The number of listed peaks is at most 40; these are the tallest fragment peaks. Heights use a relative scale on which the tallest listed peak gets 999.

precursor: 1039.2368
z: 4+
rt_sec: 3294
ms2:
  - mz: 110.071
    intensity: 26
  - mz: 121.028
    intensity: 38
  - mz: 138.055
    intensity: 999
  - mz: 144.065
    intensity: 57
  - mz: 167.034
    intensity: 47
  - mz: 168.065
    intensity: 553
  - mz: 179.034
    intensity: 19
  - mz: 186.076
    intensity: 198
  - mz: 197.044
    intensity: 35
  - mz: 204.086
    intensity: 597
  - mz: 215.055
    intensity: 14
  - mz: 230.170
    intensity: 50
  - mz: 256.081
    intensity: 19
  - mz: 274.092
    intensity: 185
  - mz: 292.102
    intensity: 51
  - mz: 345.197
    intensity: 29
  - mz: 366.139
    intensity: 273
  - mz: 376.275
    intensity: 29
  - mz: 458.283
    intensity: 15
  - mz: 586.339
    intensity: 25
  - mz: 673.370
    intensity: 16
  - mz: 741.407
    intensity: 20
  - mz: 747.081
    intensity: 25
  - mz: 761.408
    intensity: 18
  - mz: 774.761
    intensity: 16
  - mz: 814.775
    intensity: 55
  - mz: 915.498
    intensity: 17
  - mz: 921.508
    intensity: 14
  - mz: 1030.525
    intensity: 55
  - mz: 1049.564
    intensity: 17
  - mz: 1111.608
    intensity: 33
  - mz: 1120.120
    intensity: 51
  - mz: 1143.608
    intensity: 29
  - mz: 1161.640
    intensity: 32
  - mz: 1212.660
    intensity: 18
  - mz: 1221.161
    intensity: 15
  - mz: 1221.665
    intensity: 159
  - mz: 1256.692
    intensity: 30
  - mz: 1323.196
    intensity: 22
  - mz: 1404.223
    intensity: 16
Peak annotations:
y1 +K[TMT6plex] 376.275
b1 +[TMT6plex]-D 345.197
b2 +L 458.283
b3 +Q 586.339
b4 +S 673.370
b6 +LE 915.498
b7 +D 1030.525
b8 +I 1143.608
b9 +L 1256.692
b11^2+ +HQ 761.408
HexNAc fragment oxonium 138.055
HexNAc fragment oxonium 144.065
HexNAc-2H2O oxonium 168.065
HexNAc-H2O oxonium 186.076
HexNAc oxonium 204.086
NeuAc-H2O oxonium 274.092
NeuAc oxonium 292.102
HexHexNAc oxonium 366.139
Y0^3+ 747.081
Y1^3+ 814.775
Y0^2+ 1120.120
Y1^2+ 1221.665
Y2^2+ 1323.196
Y3^2+ 1404.223
Imm-H 110.071
cleaved tag 230.170
Possible identities:
  [TMT6plex]-DLQSLEDILHQVEN[Glycan:HexNAc4Hex5NeuAc1]K[TMT6plex] at M+1: 0.90
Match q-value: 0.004
Neutral mass: 4152.918 Da (M+1 peak)
Residues the ladder does not order: L5-E6, H10-Q11, V12-N14

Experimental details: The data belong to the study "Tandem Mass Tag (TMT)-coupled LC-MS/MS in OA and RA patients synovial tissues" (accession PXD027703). Organism of origin: Homo sapiens. Recorded for this sample: run type: fraction series; material: synovial tissue; mixed groups: rheumatoid arthritis pools and osteoarthritis pools; extract: high pH reversed-phase peptide fraction. Cleavage enzyme: trypsin. Run on Q Exactive, fragmented with HCD.